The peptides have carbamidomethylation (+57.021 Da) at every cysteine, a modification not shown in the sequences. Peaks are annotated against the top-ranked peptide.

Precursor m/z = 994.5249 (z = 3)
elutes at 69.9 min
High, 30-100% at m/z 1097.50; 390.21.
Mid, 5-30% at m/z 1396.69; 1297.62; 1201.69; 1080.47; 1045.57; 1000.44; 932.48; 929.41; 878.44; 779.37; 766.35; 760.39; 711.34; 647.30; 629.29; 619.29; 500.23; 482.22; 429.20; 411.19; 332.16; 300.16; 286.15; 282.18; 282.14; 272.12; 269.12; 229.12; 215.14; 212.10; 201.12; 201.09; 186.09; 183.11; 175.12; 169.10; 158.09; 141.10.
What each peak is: 175.12: y1, 390.21: y3, 766.35: y6, 929.41: y7, 1000.44: y8, 1097.50: y9, 1297.62: y11, 1396.69: y12, 229.12: b2, 300.16: b3, 429.20: b4, 500.23: b5, 647.30: b6, 760.39: b7, 158.09: y1-17, 286.15: y2-17, 1080.47: y9-17, 282.14: b3-18, 411.19: b4-18, 482.22: b5-18, 629.29: b6-18, 201.12: a2, 141.10: int. PA-28, 169.10: int. PA, 186.09: int. NA, 201.09: int. AE, 272.12: int. AEA, 332.16: int. PAY
Best hit: EVAEAFLGRTVKNAVVTVPAYFNDSQR (high)
Backbone bonds with an ion: 14 of 26; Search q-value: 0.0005; Stretches of unproven order: E1-V2, G8-V15, T17-V18, F22-D24, S25-Q26

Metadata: The protease here was trypsin. The peptide ions were fragmented by HCD.